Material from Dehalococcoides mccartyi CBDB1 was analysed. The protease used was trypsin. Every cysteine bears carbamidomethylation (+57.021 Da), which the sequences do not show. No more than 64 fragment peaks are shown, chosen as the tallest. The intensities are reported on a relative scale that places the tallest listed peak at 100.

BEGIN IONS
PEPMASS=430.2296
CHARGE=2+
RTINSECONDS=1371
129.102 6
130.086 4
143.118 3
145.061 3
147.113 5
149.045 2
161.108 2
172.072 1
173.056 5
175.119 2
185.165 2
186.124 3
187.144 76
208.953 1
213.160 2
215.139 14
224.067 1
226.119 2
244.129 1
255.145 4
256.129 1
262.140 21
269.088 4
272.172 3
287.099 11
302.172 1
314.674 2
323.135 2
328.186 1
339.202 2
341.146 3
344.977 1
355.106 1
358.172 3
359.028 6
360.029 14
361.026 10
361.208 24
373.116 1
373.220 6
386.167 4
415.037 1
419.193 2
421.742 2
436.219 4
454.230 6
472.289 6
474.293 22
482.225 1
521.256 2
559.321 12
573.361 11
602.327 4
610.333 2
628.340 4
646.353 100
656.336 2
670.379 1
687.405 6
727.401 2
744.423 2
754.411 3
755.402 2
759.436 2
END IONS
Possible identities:
1) DGNVIVDK (0.99)
Modifications: none
Molecular formula: C36H62N10O14
Calculated mass: 858.4447 Da
Mass error: -0.1 ppm
Matched intensity: 30%
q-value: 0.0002
Source protein: Chaperonin GroEL (groEL, Q3ZYW8)
Location: 458-465
Organism: Dehalococcoides mccartyi
Order not fixed by the main ion series: none
What each peak is:
- y1-H2O, 129.102
- y1-NH3, 130.086
- a2, 145.061
- y1, 147.113
- b2, 173.056
- y2-H2O, 244.129
- y2, 262.140
- b3-H2O, 269.088
- b3, 287.099
- internal IVD, 328.186
- a4, 358.172
- y3, 361.208
- b4, 386.167
- y4, 474.293
- b5-NH3, 482.225
- y5, 573.361
- y6-NH3, 670.379
- y6, 687.405
- y7-NH3, 727.401
- y7, 744.423